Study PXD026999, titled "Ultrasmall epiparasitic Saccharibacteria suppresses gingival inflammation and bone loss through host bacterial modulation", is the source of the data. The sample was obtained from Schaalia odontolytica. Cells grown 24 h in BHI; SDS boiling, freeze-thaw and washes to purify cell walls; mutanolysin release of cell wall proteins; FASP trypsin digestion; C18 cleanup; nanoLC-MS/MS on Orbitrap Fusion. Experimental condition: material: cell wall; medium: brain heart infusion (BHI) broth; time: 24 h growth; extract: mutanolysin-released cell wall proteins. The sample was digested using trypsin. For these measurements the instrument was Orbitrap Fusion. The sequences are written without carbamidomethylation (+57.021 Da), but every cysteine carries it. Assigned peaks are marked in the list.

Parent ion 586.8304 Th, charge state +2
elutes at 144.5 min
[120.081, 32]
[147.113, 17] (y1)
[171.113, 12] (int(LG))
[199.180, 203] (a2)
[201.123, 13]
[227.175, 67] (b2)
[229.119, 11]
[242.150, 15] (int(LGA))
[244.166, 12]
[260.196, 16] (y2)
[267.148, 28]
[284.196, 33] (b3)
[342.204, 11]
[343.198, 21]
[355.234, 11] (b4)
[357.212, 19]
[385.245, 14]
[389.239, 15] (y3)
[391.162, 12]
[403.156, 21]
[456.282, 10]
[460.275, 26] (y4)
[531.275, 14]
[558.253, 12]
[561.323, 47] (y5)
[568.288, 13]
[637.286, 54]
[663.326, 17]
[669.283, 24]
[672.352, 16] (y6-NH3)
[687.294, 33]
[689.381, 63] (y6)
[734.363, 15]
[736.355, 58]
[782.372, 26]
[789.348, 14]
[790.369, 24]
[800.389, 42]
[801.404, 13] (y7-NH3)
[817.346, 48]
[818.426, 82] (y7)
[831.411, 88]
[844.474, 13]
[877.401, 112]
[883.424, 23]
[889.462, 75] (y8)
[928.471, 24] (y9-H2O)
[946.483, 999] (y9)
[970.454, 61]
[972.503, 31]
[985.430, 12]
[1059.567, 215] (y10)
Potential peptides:
- ILGAEQTAEIK | high
PTMs: none; Formula: C51H89N13O18; Calculated mass: 1171.6449 Da; Mass error: +1.2 ppm; Intensity explained: 67%; Measured neutral mass: 1171.646 Da; Residues whose order the peaks leave open: none